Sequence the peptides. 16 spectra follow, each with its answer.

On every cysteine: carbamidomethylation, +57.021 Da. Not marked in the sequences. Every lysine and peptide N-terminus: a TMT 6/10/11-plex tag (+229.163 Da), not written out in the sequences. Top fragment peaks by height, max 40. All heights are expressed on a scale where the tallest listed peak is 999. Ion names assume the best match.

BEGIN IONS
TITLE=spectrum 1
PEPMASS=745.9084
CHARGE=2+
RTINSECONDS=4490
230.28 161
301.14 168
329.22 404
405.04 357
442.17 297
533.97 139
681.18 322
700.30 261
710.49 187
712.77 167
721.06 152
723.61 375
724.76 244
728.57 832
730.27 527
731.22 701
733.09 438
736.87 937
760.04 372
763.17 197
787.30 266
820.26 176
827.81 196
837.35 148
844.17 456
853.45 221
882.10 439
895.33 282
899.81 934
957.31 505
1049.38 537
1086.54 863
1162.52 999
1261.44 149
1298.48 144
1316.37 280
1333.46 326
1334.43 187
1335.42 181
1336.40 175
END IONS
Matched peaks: 405.04 y(3), 533.97 y(4), 760.04 y(6), 1049.38 y(8), 1162.52 y(9), 329.22 b(1), 442.17 b(2), 731.22 b(4), 844.17 b(5), 957.31 b(6), 1086.54 b(7), 1316.37 b(9), 1298.48 b(9)-18, 301.14 a(1), 736.87 p-18^2+
Best candidate: VICELLETER
Reliability: 99%
Formula: C61[13C]4H112N15[15N]O21S | Cleavages seen: 7 of 9 | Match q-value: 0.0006 | From protein: Rho guanine nucleotide exchange factor TIAM1 (Tiam1, Q60610) | Protein positions: 1044-1053

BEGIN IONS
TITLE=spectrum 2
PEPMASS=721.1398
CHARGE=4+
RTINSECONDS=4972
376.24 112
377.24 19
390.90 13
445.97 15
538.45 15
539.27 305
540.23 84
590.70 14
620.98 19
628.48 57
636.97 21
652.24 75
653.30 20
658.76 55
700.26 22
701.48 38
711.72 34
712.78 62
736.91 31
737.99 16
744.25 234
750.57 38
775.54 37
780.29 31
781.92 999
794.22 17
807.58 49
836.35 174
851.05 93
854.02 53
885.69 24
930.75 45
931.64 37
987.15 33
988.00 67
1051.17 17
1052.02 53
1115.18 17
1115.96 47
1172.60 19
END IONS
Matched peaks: 376.24 y(1), 539.27 y(2), 652.24 y(3), 780.29 y(4), 636.97 b(9)^2+, 736.91 b(11)^2+, 851.05 b(13)^2+, 930.75 b(14)^2+, 781.92 b(18)^3+, 377.24 y(1) isotope, 540.23 y(2) isotope, 653.30 y(3) isotope
Best candidate: ITREEVEGESLDLCLQQLYK
Reliability: 99%
Formula: C120[13C]8H211N29[15N]2O41S | Cleavages seen: 8 of 19 | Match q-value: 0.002 | From protein: Protein phosphatase 1E (Ppm1e, Q80TL0) | Protein positions: 132-151

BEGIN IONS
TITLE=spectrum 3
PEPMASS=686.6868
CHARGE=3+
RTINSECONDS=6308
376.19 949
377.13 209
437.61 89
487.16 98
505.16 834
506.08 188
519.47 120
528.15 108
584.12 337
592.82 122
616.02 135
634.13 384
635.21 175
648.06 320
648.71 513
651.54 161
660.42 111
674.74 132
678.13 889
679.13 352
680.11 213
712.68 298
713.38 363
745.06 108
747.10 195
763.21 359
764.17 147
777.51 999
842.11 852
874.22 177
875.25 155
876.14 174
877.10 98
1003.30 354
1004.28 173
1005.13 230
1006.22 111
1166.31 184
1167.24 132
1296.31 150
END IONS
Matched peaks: 376.19 y(1), 505.16 y(2), 634.13 y(3), 763.21 y(4), 528.15 y(6)^2+, 592.82 y(7)^2+, 678.13 b(3), 1003.30 b(6), 584.12 b(7)^2+, 648.71 b(8)^2+, 712.68 b(9)^2+, 777.51 b(10)^2+, 842.11 b(11)^2+, 487.16 y(2)-18, 437.61 b(5)^2+ or y(5)-18^2+, 874.22 b(5) or y(5)-18, 1166.31 b(7) or y(7)-18, 377.13 y(1) isotope, 506.08 y(2) isotope, 635.21 y(3) isotope, 679.13 b(3) isotope, 764.17 y(4) isotope, 1004.28 b(6) isotope
Best candidate: YWVPVEYEEEEK
Reliability: 99%
Formula: C91[13C]8H142N16[15N]2O29 | Cleavages seen: 8 of 11 | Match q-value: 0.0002 | From protein: Protein flightless-1 homolog (Flii, Q9JJ28) | Protein positions: 940-951

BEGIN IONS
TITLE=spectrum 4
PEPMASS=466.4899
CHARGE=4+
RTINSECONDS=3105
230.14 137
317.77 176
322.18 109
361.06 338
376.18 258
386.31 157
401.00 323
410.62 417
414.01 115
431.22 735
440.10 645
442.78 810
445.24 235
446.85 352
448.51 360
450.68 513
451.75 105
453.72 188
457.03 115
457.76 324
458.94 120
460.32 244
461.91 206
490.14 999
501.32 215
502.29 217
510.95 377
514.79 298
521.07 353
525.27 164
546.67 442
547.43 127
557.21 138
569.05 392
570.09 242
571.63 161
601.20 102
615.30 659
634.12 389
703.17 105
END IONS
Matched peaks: 361.06 y(3), 521.07 y(4), 634.12 y(5), 317.77 y(5)^2+, 442.78 y(7)^2+, 571.63 y(9)^2+, 490.14 b(6)^2+, 546.67 b(7)^2+, 615.30 b(8)^2+, 410.62 b(8)^3+, 703.17 b(4)-18, 386.31 y(6)^2+ or b(1), 461.91 p-18^4+
Best candidate: RYGDEELHLCVSR
Reliability: 99%
Formula: C76[13C]4H128N23[15N]O25S | Cleavages seen: 6 of 12 | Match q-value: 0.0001 | From protein: Insulin receptor (Insr, P15208) | Protein positions: 880-892

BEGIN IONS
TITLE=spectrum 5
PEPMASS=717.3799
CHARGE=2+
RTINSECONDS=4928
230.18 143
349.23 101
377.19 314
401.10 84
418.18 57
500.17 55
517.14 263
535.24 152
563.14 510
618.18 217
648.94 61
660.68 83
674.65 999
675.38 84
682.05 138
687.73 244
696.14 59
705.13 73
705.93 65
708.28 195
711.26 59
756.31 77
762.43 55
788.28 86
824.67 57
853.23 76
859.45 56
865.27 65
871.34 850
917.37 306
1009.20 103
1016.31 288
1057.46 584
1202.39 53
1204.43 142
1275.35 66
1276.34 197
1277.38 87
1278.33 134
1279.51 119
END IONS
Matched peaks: 418.18 y(3), 517.14 y(4), 871.34 y(7), 1057.46 y(8), 377.19 b(1), 563.14 b(2), 788.28 b(4), 917.37 b(5), 1016.31 b(6), 1202.39 b(7), 401.10 y(3)-17, 500.17 y(4)-17, 756.31 y(6)-18, 853.23 y(7)-18, 349.23 a(1), 535.24 a(2), 708.28 p-18^2+
Best candidate: FWPQEVWGR
Reliability: 99%
Formula: C67[13C]4H97N16[15N]O15 | Cleavages seen: 6 of 8 | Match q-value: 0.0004

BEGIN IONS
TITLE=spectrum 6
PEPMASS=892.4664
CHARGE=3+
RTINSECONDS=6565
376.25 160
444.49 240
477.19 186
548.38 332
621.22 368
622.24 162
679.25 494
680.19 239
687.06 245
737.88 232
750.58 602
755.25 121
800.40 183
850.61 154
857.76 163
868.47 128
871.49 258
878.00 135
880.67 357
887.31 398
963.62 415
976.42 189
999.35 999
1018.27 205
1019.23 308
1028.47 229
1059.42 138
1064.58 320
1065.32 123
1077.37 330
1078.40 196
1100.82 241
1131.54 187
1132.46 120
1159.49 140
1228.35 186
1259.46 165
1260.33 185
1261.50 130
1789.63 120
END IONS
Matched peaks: 376.25 y(1), 477.19 y(2), 548.38 y(3), 679.25 y(4), 887.31 y(6), 444.49 y(6)^2+, 1018.27 y(7), 1131.54 y(8), 1259.46 y(10), 687.06 y(11)^2+, 800.40 y(13)^2+, 850.61 y(14)^2+, 1028.47 y(17)^2+, 1159.49 y(19)^2+, 621.22 b(3), 976.42 b(6), 1077.37 b(7), 963.62 b(15)^2+, 999.35 b(16)^2+, 1064.58 b(17)^2+, 1059.42 b(7)-18, 622.24 b(3) isotope, 680.19 y(4) isotope, 1078.40 b(7) isotope, 1132.46 y(8) isotope
Best candidate: EVYPEETPELGAIMHAMATK
Reliability: 99%
Formula: C113[13C]8H193N25[15N]2O36S2 | Cleavages seen: 14 of 19 | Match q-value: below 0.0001 | From protein: Glycosaminoglycan xylosylkinase (Fam20b, Q8VCS3) | Protein positions: 75-94

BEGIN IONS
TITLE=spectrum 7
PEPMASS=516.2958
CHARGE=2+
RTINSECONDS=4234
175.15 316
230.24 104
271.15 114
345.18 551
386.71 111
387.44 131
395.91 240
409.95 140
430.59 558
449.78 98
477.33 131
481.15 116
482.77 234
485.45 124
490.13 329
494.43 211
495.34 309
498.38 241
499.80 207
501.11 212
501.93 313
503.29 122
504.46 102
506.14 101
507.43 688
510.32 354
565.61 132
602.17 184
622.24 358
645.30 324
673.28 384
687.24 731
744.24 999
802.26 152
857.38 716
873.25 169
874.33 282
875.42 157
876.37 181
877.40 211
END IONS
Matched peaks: 175.15 y(1), 501.11 y(5), 687.24 y(6), 345.18 b(1), 602.17 b(3), 673.28 b(4), 744.24 b(5), 857.38 b(6), 271.15 y(2)-17, 503.29 a(2), 507.43 p-18^2+
Best candidate: DWAAAIR
Reliability: 99%
Formula: C44[13C]4H75N12[15N]O12 | Cleavages seen: 6 of 6 | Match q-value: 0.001 | From protein: Sulfhydryl oxidase 2 (Qsox2, Q3TMX7) | Protein positions: 104-110

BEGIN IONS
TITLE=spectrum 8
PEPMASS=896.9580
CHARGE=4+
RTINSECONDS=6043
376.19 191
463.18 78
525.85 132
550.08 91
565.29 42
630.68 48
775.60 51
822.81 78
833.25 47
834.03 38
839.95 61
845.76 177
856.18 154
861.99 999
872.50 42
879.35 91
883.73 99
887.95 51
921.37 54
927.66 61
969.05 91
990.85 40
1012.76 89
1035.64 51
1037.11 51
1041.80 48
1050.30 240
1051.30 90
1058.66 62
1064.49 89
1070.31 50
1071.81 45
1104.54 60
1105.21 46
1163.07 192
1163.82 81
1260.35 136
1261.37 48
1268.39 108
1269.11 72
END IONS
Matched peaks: 376.19 y(1), 463.18 y(2), 550.08 y(3), 1070.31 y(7), 1163.07 y(20)^2+, 1268.39 y(22)^2+, 525.85 b(7)^2+, 1260.35 b(9), 883.73 y(15)-18^2+, 990.85 b(16)-18^2+, 1050.30 b(7) or b(17)^2+, 1261.37 b(9) isotope
Best candidate: EQFDSLTPLPEQEGPTTGTVGTFELMSSK
Reliability: 90%
Formula: C152[13C]8H252N34[15N]2O54S | Cleavages seen: 6 of 28 | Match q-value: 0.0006 | From protein: Rap guanine nucleotide exchange factor 4 (Rapgef4, Q9EQZ6) | Protein positions: 746-774

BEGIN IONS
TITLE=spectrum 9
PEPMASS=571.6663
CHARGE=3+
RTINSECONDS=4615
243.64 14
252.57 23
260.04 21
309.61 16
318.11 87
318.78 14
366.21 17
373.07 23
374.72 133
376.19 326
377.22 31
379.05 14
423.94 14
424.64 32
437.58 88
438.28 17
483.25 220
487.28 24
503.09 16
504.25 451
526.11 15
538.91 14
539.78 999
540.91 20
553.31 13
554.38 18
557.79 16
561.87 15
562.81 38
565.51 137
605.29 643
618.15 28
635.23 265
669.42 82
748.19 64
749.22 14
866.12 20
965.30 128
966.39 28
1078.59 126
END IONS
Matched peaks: 376.19 y(1), 504.25 y(2), 252.57 y(2)^2+, 635.23 y(3), 318.11 y(3)^2+, 748.19 y(4), 374.72 y(4)^2+, 965.30 b(6), 483.25 b(6)^2+, 1078.59 b(7), 539.78 b(7)^2+, 669.42 b(9)^2+, 487.28 y(2)-17, 618.15 y(3)-17, 605.29 b(3) or b(8)^2+, 565.51 p-18^3+, 377.22 y(1) isotope, 749.22 y(4) isotope, 966.39 b(6) isotope
Best candidate: YIVTCVIMQK
Reliability: 99%
Formula: C72[13C]8H135N15[15N]2O19S2 | Cleavages seen: 4 of 9 | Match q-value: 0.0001

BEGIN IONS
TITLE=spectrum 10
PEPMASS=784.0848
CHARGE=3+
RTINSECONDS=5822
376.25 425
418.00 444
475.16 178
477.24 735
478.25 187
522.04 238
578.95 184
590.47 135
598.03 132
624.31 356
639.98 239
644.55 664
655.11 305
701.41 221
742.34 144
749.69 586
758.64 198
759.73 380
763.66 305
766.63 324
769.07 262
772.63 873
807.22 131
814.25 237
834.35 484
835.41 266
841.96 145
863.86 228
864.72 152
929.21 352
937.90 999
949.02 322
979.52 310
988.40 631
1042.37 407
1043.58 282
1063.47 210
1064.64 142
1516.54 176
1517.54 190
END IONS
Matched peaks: 376.25 y(1), 477.24 y(2), 624.31 y(3), 834.35 y(5), 475.16 y(6)^2+, 1063.47 y(7), 598.03 y(8)^2+, 655.11 y(9)^2+, 769.07 y(11)^2+, 814.25 b(5), 929.21 b(6), 1042.37 b(7), 578.95 b(8)^2+, 644.55 b(9)^2+, 1516.54 b(11), 758.64 b(11)^2+, 807.22 b(12)^2+, 863.86 b(13)^2+, 988.40 b(15)^2+, 749.69 b(11)-18^2+, 701.41 b(10)^2+ or b(4), 937.90 b(14)^2+ or y(14)-18^2+, 478.25 y(2) isotope, 835.41 y(5) isotope, 1064.64 y(7) isotope, 1517.54 b(11) isotope
Best candidate: DINEIDINMNDPLFTK
Reliability: 99%
Formula: C98[13C]8H170N22[15N]2O33S | Cleavages seen: 11 of 15 | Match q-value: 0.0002 | From protein: Neuroendocrine convertase 2 (Pcsk2, P21661) | Protein positions: 112-127

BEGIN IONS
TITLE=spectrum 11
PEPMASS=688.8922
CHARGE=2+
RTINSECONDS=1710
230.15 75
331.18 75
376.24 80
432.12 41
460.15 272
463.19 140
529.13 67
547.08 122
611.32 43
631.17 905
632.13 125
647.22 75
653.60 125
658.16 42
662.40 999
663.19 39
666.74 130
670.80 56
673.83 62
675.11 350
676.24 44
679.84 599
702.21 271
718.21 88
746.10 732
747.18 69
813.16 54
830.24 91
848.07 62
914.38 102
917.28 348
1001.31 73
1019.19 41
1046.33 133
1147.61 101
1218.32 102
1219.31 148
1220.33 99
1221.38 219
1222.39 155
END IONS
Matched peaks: 376.24 y(1), 463.19 y(2), 631.17 y(4), 702.21 y(5), 830.24 y(6), 917.28 y(7), 1046.33 y(8), 331.18 b(1), 460.15 b(2), 547.08 b(3), 675.11 b(4), 746.10 b(5), 914.38 b(7), 1001.31 b(8), 813.16 y(6)-17, 529.13 b(3)-18, 658.16 b(4)-17, 432.12 a(2), 647.22 a(4), 718.21 a(5), 679.84 p-18^2+, 632.13 y(4) isotope, 676.24 b(4) isotope, 747.18 b(5) isotope
Best candidate: TESQAPASK
Reliability: 99%
Formula: C53[13C]8H103N13[15N]2O20 | Cleavages seen: 7 of 8 | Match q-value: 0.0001 | From protein: Pseudouridylate synthase TRUB1 (Trub1, Q8C0D0) | Protein positions: 38-46

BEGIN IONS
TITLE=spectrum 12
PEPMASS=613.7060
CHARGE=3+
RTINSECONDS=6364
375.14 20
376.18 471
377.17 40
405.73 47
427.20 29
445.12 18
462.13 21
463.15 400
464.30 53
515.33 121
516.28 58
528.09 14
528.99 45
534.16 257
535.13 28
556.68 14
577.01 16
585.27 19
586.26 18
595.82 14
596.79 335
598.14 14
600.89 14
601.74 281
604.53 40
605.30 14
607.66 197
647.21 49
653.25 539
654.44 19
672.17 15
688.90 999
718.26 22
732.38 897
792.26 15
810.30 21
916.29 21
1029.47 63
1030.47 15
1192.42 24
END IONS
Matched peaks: 376.18 y(1), 463.15 y(2), 534.16 y(3), 647.21 y(4), 810.30 y(5), 405.73 y(5)^2+, 462.13 y(6)^2+, 916.29 b(6), 1029.47 b(7), 515.33 b(7)^2+, 1192.42 b(8), 596.79 b(8)^2+, 653.25 b(9)^2+, 688.90 b(10)^2+, 732.38 b(11)^2+, 607.66 p-18^3+, 377.17 y(1) isotope, 464.30 y(2) isotope, 535.13 y(3) isotope, 1030.47 b(7) isotope
Best candidate: SLLEPFIYLASK
Reliability: 99%
Formula: C83[13C]8H145N15[15N]2O22 | Cleavages seen: 6 of 11 | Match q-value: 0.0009 | From protein: NF-kappa-B inhibitor-interacting Ras-like protein 2 (Nkiras2, Q9CR56) | Protein positions: 156-167

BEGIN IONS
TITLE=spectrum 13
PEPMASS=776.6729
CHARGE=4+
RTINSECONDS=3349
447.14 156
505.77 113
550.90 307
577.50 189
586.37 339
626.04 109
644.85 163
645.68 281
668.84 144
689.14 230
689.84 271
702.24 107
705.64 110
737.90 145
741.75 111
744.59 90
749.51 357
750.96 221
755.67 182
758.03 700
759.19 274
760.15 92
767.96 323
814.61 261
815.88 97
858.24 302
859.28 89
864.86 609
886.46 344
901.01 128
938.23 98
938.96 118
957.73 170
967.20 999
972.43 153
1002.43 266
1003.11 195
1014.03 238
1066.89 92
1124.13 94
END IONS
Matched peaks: 886.46 y(6), 758.03 y(12)^2+, 814.61 y(13)^2+, 864.86 y(14)^2+, 626.04 y(15)^3+, 967.20 y(16)^2+, 1002.43 y(17)^2+, 668.84 y(17)^3+, 1066.89 y(18)^2+, 749.51 y(19)^3+, 702.24 b(5), 858.24 b(7), 972.43 b(8), 550.90 b(9)^2+, 586.37 b(10)^2+, 815.88 b(22)^3+, 447.14 y(2) or a(3), 859.28 b(7) isotope
Best candidate: GSTNLGVNQAGFTLHSAVYAARPDAK
Reliability: 99%
Formula: C131[13C]8H221N37[15N]2O41 | Cleavages seen: 11 of 25 | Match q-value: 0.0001 | From protein: Alpha-adducin (Add1, Q9QYC0) | Protein positions: 210-235

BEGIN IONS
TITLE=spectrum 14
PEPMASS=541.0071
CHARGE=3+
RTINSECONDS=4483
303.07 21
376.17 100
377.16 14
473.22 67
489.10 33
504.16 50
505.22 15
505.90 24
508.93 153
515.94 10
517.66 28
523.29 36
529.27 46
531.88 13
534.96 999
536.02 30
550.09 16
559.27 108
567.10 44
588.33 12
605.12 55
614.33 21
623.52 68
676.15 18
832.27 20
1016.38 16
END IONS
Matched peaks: 376.17 y(1), 504.16 y(2), 676.15 y(4), 832.27 b(5), 473.22 b(6)^2+, 559.27 b(8)^2+, 489.10 b(2)-17, 614.33 b(9)-18^2+, 508.93 y(7)^2+ or b(7)^2+, 534.96 p-18^3+, 377.16 y(1) isotope, 505.22 y(2) isotope
Best candidate: IYVINIATQK
Reliability: 99%
Formula: C70[13C]8H131N15[15N]2O19 | Cleavages seen: 4 of 9 | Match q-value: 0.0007 | From protein: Protein piccolo (Pclo, Q9QYX7) | Protein positions: 4979-4988

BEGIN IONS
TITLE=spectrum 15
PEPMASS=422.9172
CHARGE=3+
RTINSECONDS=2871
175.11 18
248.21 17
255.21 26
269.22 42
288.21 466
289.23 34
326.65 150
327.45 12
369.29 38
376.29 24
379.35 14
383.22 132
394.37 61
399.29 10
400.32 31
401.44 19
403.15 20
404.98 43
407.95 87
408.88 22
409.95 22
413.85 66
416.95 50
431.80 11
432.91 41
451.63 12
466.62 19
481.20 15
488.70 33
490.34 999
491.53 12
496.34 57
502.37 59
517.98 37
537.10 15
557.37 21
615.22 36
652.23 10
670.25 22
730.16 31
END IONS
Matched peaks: 288.21 y(2), 502.37 y(4), 400.32 b(2), 269.22 b(3)^2+, 326.65 b(4)^2+, 383.22 b(5)^2+, 432.91 b(6)^2+, 490.34 b(7)^2+
Best candidate: GLHDLVDIR
Reliability: 98%
Formula: C53[13C]4H96N15[15N]O16 | Cleavages seen: 6 of 8 | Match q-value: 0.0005 | From protein: Bromodomain-containing protein 8 (Brd8, Q8R3B7) | Protein positions: 567-575

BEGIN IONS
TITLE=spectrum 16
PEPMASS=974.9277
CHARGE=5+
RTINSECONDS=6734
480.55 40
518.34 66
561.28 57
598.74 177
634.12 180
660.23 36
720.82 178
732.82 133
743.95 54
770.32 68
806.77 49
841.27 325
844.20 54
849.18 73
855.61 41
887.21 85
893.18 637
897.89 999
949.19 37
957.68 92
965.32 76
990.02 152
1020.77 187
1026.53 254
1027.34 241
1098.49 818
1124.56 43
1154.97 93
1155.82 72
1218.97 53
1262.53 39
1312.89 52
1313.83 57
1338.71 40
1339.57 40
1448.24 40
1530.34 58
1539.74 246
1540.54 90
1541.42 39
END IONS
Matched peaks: 1098.49 y(16)^2+, 1154.97 y(17)^2+, 1312.89 y(20)^2+, 965.32 y(23)^3+, 1539.74 y(25)^2+, 1026.53 y(25)^3+, 720.82 b(9)^2+, 841.27 b(11)^2+, 897.89 b(12)^2+, 990.02 b(14)^2+, 1338.71 b(21)^2+, 1530.34 y(25)-18^2+, 1020.77 y(25)-18^3+, 893.18 y(21)-18^3+ or b(21)^3+
Best candidate: KIIPTLEEGLQLPSPTATSQLPLESDAVECLNYQHYK
Reliability: 90%
Formula: C210[13C]12H356N49[15N]3O67S | Cleavages seen: 7 of 36 | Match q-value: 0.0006 | From protein: Heterogeneous nuclear ribonucleoprotein K (Hnrnpk, P61979) | Protein positions: 103-139

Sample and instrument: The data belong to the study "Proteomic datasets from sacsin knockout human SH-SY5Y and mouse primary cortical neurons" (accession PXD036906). The sample comes from Mus musculus. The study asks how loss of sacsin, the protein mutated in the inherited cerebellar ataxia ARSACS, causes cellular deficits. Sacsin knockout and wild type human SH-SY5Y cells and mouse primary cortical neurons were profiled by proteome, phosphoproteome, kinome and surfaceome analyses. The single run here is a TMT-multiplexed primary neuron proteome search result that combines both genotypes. Digest: trypsin. Fragmentation: CID. The fragment scans are low resolution (about ±0.5 m/z).